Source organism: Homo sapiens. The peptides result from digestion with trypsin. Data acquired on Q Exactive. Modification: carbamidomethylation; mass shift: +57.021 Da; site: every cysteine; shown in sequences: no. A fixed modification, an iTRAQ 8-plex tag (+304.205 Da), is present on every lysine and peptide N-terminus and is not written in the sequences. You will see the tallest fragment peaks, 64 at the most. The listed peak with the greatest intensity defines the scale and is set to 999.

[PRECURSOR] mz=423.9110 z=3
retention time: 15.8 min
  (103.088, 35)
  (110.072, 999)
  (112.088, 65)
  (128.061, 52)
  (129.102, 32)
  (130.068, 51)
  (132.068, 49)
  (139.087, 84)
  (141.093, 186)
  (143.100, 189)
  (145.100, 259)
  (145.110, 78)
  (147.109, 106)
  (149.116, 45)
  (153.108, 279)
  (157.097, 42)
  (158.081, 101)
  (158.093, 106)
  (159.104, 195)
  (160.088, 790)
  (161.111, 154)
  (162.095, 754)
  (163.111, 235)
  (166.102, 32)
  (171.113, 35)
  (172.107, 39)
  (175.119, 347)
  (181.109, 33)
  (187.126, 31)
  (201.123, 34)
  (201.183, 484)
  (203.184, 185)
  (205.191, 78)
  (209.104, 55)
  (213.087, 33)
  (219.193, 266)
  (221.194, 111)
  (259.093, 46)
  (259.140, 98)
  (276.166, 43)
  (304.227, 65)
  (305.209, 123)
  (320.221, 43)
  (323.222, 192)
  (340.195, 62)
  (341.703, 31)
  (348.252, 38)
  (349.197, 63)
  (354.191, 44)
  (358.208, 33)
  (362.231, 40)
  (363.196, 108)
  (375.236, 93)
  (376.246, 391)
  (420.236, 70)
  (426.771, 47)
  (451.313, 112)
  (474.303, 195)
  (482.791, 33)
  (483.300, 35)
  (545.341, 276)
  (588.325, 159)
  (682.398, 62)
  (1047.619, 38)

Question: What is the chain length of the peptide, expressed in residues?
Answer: Length: 9 residues.

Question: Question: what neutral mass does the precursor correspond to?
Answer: Evaluating 3 × (m/z − 1.00728) gives 1268.711 Da.

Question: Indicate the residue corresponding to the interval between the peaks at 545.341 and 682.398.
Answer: Peak-to-peak difference 137.057; matches histidine (H), residue mass 137.059.

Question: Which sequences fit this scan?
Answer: APN[Deamidated]HAVVTR, near certain, 98%

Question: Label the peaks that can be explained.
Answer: 110.07 -> immonium H | 112.09 -> immonium R-NH3 | 158.09 -> y1-NH3 | 175.12 -> y1 | 259.14 -> y2-NH3 | 276.17 -> y2 | 341.70 -> y6++ | 348.25 -> a1 | 354.19 -> b4-H2O++ | 358.21 -> y3-NH3 | 363.20 -> b4++ | 375.24 -> y3 | 376.25 -> b1 | 474.30 -> y4 | 545.34 -> y5 | 588.33 -> b3 | 682.40 -> y6

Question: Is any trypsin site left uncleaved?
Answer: No site was missed.

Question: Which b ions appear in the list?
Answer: b1, b3 and b4.

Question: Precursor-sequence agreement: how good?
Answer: Calculated m/z: 423.9121; error: -2.5 ppm.

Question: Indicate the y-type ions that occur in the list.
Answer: y1, y2, y3, y4, y5 and y6.